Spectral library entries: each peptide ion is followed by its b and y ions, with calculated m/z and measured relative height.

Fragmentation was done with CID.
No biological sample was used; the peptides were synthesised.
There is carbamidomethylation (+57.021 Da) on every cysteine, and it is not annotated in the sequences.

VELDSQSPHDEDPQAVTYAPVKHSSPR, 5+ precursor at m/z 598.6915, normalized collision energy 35
(229.118,31) (b2); (272.172,1) (y2); (292.151,2) (y5²⁺); (303.175,1) (y8³⁺); (342.202,6) (b3)
(359.204,1) (y3); (381.209,1) (y10³⁺); (405.733,1) (y7²⁺); (414.891,10) (y11³⁺); (446.236,2) (y4)
(447.914,14) (y12³⁺); (454.259,13) (y8²⁺); (457.229,4) (b4); (471.593,11) (y13³⁺); (489.778,23) (y9²⁺)
(497.235,1) (b9²⁺); (514.279,2) (y14³⁺); (544.261,1) (b5); (546.630,39) (y15³⁺); (571.309,43) (y10²⁺)
(583.295,9) (y5); (619.270,3) (b11²⁺); (621.833,100) (y11²⁺); (627.987,1) (y17³⁺); (666.329,1) (y18³⁺)
(671.367,27) (y12²⁺); (672.320,33) (b6); (676.784,39) (b12²⁺); (706.886,28) (y13²⁺); (712.015,3) (y19³⁺)
(744.366,4) (y20³⁺); (759.352,1) (b7); (770.915,3) (y14²⁺); (773.377,9) (y21³⁺); (789.339,26) (b14²⁺)
(810.458,7) (y7); (816.063,11) (y22³⁺); (819.442,1) (y15²⁺); (824.858,34) (b15²⁺); (845.074,8) (y23³⁺)
(856.405,1) (b8); (874.392,4) (b16²⁺); (876.955,1) (y16²⁺); (877.749,1) (b24³⁺); (883.416,13) (y24³⁺)
(906.760,1) (b25³⁺); (907.511,1) (y8); (924.916,1) (b17²⁺); (939.110,1) (b26³⁺); (978.548,1) (y9)
(993.464,1) (b9); (998.990,1) (y18²⁺); (1006.448,1) (b18²⁺); (1140.027,1) (b21²⁺); (1159.562,1) (y21²⁺)
(1237.533,1) (b11); (1352.560,1) (b12)

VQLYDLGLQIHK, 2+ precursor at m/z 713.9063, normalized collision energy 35
(228.134,24) (b2); (284.172,9) (y2); (341.218,22) (b3); (348.214,1) (y6²⁺); (397.256,10) (y3)
(404.756,1) (y7²⁺); (462.269,2) (y8²⁺); (504.282,6) (b4); (525.314,18) (y4); (543.801,5) (y9²⁺)
(600.343,68) (y10²⁺); (619.309,15) (b5); (638.398,15) (y5); (640.854,4) (b11²⁺); (664.372,11) (y11²⁺)
(695.420,74) (y6); (732.393,9) (b6); (789.414,6) (b7); (808.504,51) (y7); (902.498,12) (b8)
(923.531,62) (y8); (1030.557,9) (b9); (1086.594,84) (y9); (1143.641,14) (b10); (1199.678,100) (y10)
(1280.700,23) (b11); (1327.737,1) (y11)

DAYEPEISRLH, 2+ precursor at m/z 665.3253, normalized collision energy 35
(187.071,1) (b2); (269.161,2) (y2); (313.193,1) (y5²⁺); (350.135,10) (b3); (425.262,3) (y3)
(426.240,21) (y7²⁺); (479.177,9) (b4); (490.762,3) (y8²⁺); (512.294,13) (y4); (531.249,1) (b9²⁺)
(572.293,11) (y9²⁺); (576.230,1) (b5); (587.791,2) (b10²⁺); (607.812,8) (y10²⁺); (625.378,8) (y5)
(705.273,2) (b6); (754.421,5) (y6); (818.357,3) (b7); (851.473,100) (y7); (905.389,1) (b8)
(980.516,8) (y8); (1061.490,3) (b9); (1143.579,1) (y9); (1174.574,12) (b10); (1214.616,1) (y10)

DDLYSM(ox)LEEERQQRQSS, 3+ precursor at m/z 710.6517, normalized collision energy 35
(231.061,2) (b2); (239.124,1) (y4²⁺); (303.154,1) (y5²⁺); (321.140,1) (y3); (344.145,10) (b3)
(367.183,1) (y6²⁺); (445.234,2) (y7²⁺); (477.242,1) (y4); (507.209,6) (b4); (509.755,4) (y8²⁺)
(574.276,7) (y9²⁺); (594.241,2) (b5); (605.300,2) (y5); (638.797,8) (y10²⁺); (695.339,9) (y11²⁺)
(699.298,12) (b11²⁺); (733.359,1) (y6); (741.276,1) (b6); (763.327,1) (b12²⁺); (768.857,10) (y12²⁺)
(812.373,100) (y13²⁺); (827.357,2) (b13²⁺); (854.360,2) (b7); (889.460,1) (y7); (893.905,88) (y14²⁺)
(905.407,1) (b14²⁺); (950.447,22) (y15²⁺); (969.437,3) (b15²⁺); (983.403,2) (b8); (1007.960,1) (y16²⁺)
(1012.953,4) (b16²⁺); (1018.502,1) (y8); (1112.445,1) (b9); (1147.545,1) (y9); (1241.488,1) (b10)
(1525.647,1) (b12)

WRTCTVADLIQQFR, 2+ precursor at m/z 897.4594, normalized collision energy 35
(322.187,1) (y2); (343.188,4) (b2); (438.213,1) (b7²⁺); (444.235,1) (b3); (450.246,2) (y3)
(495.727,1) (b8²⁺); (495.772,1) (y8²⁺); (545.306,1) (y9²⁺); (552.269,1) (b9²⁺); (578.305,5) (y4)
(604.266,2) (b4); (608.811,1) (b10²⁺); (691.389,5) (y5); (705.314,2) (b5); (726.369,1) (y12²⁺)
(736.869,1) (b12²⁺); (804.382,100) (b6); (804.420,100) (y13²⁺); (804.473,100) (y6); (810.404,1) (b13²⁺)
(875.419,32) (b7); (919.500,8) (y7); (990.446,98) (b8); (990.537,98) (y8); (1089.605,7) (y9)
(1103.530,6) (b9); (1190.653,6) (y10); (1216.614,11) (b10); (1344.673,7) (b11); (1350.683,4) (y11)
(1451.731,13) (y12); (1472.731,3) (b12); (1607.832,1) (y13); (1619.800,5) (b13)

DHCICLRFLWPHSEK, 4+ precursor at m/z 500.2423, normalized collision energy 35
(147.113,3) (y1); (167.420,1) (y4³⁺); (182.097,1) (y3²⁺); (207.066,2) (b3²⁺); (250.627,1) (y4²⁺)
(253.093,24) (b2); (261.798,1) (y6³⁺); (263.608,1) (b4²⁺); (276.155,2) (y2); (299.153,21) (y5²⁺)
(299.492,21) (y7³⁺); (319.146,1) (b7³⁺); (343.623,1) (b5²⁺); (348.515,1) (y8³⁺); (363.187,13) (y3)
(368.169,1) (b8³⁺); (392.193,2) (y6²⁺); (400.165,2) (b6²⁺); (400.549,2) (y9³⁺); (413.124,5) (b3)
(438.244,3) (y10³⁺); (467.890,10) (b10³⁺); (478.215,7) (b7²⁺); (491.587,100) (y11³⁺); (500.241,1) (b11³⁺)
(500.246,1) (y4); (522.269,1) (y8²⁺); (526.208,3) (b4); (529.282,14) (y12³⁺); (545.927,6) (b12³⁺)
(551.750,12) (b8²⁺); (597.299,40) (y5); (600.320,6) (y9²⁺); (608.292,39) (b9²⁺); (628.312,7) (y14³⁺)
(656.862,7) (y10²⁺); (686.238,2) (b5); (701.331,21) (b10²⁺); (736.877,21) (y11²⁺); (749.858,1) (b11²⁺)
(783.378,4) (y6); (793.419,1) (y12²⁺); (799.323,1) (b6); (818.387,1) (b12²⁺); (861.903,1) (b13²⁺)
(873.434,1) (y13²⁺); (896.462,1) (y7); (955.424,1) (b7); (1043.531,1) (y8); (1102.492,1) (b8)
(1199.632,1) (y9); (1215.576,1) (b9); (1401.656,1) (b10)